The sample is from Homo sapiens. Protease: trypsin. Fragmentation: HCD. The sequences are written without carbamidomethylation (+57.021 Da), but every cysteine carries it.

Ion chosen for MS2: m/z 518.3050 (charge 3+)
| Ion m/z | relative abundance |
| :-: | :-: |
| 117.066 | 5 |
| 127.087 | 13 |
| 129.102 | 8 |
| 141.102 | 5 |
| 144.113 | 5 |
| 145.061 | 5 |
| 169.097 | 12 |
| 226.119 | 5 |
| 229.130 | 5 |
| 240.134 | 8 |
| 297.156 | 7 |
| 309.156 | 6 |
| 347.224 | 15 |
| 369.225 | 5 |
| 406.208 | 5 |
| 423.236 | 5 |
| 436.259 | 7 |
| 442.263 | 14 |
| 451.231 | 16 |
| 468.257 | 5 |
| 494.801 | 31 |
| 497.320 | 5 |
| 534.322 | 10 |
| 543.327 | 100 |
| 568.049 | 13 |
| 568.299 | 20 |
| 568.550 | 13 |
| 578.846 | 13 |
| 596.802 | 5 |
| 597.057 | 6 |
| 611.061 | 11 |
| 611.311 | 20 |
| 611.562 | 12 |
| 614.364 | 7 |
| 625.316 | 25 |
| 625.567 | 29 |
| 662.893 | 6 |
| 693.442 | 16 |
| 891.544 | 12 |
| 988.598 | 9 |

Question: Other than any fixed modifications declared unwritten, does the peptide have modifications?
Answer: Yes, namely carbamylation on the N-terminus.

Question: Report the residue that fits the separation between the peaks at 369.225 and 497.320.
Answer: The gap comes to 128.095. The residue that fits is lysine (K), residue mass 128.095.

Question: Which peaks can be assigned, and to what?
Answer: 369.23 y3, 497.32 y4, 693.44 y6, 347.22 y6++, 891.54 y8, 988.60 y9, 494.80 y9++, 543.33 y10++, 578.85 y11++, 614.36 y12++, 662.89 y13++, 442.26 y13+++, 229.13 b2, 468.26 b5, 534.32 y10-H2O++, 309.16 b3-NH3, 451.23 b5-NH3, 226.12 b5-NH3++, 144.11 a1, 141.10 internal-PA-CO, 169.10 internal-PA, 240.13 internal-PAA, 297.16 internal-GPAA

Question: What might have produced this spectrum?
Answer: (+43.01)-KGPAAPPPTPVKPPR - confident, 98%